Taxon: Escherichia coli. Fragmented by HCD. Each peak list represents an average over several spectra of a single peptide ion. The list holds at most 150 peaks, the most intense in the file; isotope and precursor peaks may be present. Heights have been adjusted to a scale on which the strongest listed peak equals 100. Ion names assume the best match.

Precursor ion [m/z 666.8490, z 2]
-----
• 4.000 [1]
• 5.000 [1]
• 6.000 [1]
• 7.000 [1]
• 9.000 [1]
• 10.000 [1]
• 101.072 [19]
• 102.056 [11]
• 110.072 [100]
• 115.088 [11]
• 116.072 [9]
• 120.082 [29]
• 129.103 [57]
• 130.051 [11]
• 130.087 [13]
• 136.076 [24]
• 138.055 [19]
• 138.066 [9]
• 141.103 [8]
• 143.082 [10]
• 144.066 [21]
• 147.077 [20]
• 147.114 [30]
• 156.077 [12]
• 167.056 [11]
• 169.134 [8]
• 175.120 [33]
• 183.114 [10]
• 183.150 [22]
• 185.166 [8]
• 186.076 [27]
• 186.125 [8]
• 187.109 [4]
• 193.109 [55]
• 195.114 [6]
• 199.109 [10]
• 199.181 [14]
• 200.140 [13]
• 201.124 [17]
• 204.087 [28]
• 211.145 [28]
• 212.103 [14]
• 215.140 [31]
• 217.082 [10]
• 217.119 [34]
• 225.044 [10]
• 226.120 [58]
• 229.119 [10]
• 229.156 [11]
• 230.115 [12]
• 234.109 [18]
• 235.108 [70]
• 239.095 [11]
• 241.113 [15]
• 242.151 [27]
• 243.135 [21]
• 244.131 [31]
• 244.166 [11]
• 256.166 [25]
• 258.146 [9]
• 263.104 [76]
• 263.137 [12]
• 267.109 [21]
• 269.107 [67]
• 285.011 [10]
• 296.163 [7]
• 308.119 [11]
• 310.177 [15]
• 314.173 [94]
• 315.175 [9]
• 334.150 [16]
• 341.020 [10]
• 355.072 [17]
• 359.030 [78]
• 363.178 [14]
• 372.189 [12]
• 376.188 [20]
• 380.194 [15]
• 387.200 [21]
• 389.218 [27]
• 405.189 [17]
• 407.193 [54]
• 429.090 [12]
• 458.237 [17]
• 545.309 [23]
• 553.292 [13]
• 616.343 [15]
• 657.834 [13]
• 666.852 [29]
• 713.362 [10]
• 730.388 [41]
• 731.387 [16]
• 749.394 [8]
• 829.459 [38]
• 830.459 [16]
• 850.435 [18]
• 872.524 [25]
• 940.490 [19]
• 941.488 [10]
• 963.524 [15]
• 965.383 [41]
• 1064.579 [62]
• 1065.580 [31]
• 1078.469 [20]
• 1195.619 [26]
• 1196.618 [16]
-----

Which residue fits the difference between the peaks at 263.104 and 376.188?
The gap amounts to 113.084; the matching residue is leucine or isoleucine (L/I) at residue mass 113.084.

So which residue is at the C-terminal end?
Lysine, symbol K.

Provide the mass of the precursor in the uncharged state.
(m/z − 1.00728) × 2 = 1331.683 Da.

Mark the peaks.
147.11: y1 +K | 389.22: y3 +NQ | 545.31: y5 +GV | 616.34: y6 +A | 730.39: y7 +N | 829.46: y8 +V | 263.10: b2 +DF | 376.19: b3 +I | 129.10: y1-H2O | 130.09: y1-NH3 | 258.15: y2-NH3 | 372.19: y3-NH3 | 713.36: y7-NH3 | 940.49: y9-NH3 | 235.11: a2 | 666.85: precursor++ | 101.07: imm(Q) | 120.08: imm(F) | 731.39: y7 M+1 | 830.46: y8 M+1 | 941.49: y9-NH3 M+1

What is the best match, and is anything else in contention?
DFIQVNAGVNQK, high